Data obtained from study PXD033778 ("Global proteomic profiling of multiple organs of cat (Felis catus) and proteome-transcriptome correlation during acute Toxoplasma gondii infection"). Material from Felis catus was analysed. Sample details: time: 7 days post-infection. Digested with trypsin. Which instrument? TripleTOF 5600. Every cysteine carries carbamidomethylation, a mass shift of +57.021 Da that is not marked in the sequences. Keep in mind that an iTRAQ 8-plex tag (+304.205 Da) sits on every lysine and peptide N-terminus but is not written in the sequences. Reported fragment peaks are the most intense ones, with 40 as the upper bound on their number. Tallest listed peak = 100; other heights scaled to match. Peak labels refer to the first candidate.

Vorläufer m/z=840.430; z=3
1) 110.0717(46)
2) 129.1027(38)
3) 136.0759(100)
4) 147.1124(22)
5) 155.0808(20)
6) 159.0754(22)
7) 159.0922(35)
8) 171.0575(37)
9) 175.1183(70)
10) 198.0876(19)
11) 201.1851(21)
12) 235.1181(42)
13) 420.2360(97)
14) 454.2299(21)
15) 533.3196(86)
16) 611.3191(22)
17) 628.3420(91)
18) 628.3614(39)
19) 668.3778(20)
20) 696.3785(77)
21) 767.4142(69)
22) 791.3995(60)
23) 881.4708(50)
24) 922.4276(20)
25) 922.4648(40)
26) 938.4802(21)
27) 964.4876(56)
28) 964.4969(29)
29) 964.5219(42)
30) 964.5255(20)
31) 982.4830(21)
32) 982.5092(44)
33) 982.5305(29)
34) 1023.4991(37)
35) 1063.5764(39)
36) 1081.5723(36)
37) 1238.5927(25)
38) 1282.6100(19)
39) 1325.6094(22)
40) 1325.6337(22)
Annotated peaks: 136.0759 Y immonium, 155.0808 int PG, 159.0754 int GT, 175.1183 y1, 420.2360 b1, 454.2299 int PGIAD, 533.3196 b2, 611.3191 y6-NH3, 628.3420 y6, 668.3778 a3, 696.3785 b3, 767.4142 b4, 791.3995 y7, 881.4708 b5, 922.4276 y8, 964.4969 b6-H2O, 982.5092 b6, 1023.4991 y9, 1063.5764 b7-H2O, 1081.5723 b7, 1238.5927 y12, 1325.6094 y13
Best candidate: DLYANTVLSGGTTMYPGIADR
Reliability: 99%
PTMs: only the fixed ones
Formula: C103[13C]7H175N28[15N]O36S
Bond coverage: 14 of 20
Residues the ladder does not order: G10-T12, P16-D20